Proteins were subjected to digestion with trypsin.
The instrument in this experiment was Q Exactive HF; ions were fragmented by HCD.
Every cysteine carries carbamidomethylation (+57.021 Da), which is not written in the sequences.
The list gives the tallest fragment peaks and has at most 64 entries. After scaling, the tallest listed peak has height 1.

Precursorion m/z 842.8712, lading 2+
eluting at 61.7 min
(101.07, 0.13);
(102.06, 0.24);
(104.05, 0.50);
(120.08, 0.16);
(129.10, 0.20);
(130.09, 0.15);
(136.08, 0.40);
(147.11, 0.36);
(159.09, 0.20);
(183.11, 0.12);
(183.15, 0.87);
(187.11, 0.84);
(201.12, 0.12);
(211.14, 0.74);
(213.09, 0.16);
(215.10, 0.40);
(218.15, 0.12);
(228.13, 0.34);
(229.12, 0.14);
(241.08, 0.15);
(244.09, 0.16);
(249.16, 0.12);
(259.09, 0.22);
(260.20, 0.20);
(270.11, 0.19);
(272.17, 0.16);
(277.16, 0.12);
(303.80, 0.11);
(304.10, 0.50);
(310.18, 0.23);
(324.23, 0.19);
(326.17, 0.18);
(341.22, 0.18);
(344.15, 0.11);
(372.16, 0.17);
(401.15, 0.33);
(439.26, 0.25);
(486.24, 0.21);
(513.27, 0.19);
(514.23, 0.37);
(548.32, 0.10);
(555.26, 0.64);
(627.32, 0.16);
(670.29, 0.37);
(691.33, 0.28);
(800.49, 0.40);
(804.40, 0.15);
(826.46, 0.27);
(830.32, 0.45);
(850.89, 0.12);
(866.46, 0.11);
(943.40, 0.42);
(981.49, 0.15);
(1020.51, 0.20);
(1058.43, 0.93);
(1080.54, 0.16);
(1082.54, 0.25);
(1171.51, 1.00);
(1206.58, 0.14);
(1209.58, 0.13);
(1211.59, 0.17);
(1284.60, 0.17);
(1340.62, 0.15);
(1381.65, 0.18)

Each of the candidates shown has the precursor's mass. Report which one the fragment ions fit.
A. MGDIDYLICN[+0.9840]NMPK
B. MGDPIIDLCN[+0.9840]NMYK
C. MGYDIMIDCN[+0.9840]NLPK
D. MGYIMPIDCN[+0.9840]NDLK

B
The matched b and y ions number 4 for A, 15 for B, 1 for C and 2 for D.

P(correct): 0.95
Interpreted peaks: M immonium 104.05 | y1-H2O 129.10 | y1-NH3 130.09 | Y immonium 136.08 | y1 147.11 | PI-CO internal 183.15 | ID-CO internal 201.12 | PI internal 211.14 | DP internal 213.09 | ID internal 229.12 | GDP internal 270.11 | b3 304.10 | y2 310.18 | PII internal 324.23 | DPI internal 326.17 | b4 401.15 | DPII internal 439.26 | a5 486.24 | b5 514.23 | y4 555.26 | b6 627.32 | y5 670.29 | y11^2+ 691.33 | y6 830.32 | y7 943.40 | y8 1058.43 | y9 1171.51 | y10 1284.60 | y11 1381.65